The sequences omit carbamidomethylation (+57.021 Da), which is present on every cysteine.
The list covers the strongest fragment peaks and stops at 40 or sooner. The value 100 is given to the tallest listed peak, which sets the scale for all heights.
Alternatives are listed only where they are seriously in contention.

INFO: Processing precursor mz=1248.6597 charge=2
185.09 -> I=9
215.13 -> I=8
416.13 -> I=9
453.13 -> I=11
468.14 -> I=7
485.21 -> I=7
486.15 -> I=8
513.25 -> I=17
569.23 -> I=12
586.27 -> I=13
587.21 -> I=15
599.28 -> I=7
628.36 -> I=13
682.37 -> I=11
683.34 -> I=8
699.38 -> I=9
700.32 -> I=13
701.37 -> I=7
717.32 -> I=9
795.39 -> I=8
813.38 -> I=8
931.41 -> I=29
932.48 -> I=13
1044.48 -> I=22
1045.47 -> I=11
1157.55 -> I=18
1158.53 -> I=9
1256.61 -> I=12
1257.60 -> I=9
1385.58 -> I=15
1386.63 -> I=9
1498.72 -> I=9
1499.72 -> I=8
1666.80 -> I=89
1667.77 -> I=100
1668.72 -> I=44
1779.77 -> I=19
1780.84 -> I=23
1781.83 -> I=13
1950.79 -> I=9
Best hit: TLSNMGILPALEVILGMDDTQVR(+10)
Conf.: high, 99%
Alternative assignments: nothing close
Elemental formula: C101[13C]6H184N24[15N]4O35S2
Monoisotopic mass: 2495.3003 Da
Precursor mass error: +1.8 ppm
Backbone bonds with an ion: 13 of 22
Identified fragments:
  1667.77 y15+i
  1666.80 y15
  931.41 y8
  1780.84 y16+i
  1044.48 y9
  1779.77 y16
  1157.55 y10
  513.25 y4
  1385.58 y12
  587.21 b6-NH3
  932.48 y8+i
  586.27 b6-H2O
  628.36 y5
  700.32 b7-NH3
  1256.61 y11
  1045.47 y9+i
  699.38 b7-H2O
  1386.63 y12+i
  1498.72 y13
  185.09 y1
  1257.60 y11+i
  416.13 b4
  1158.53 y10+i
  717.32 b7
  1499.72 y13+i
  813.38 b8-NH3
  215.13 b2
  701.37 b7-NH3+i

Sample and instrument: In terms of species, the sample is from Homo sapiens. Acquisition was done on Orbitrap Fusion. MS2 resolution: low (0.5 m/z tolerance).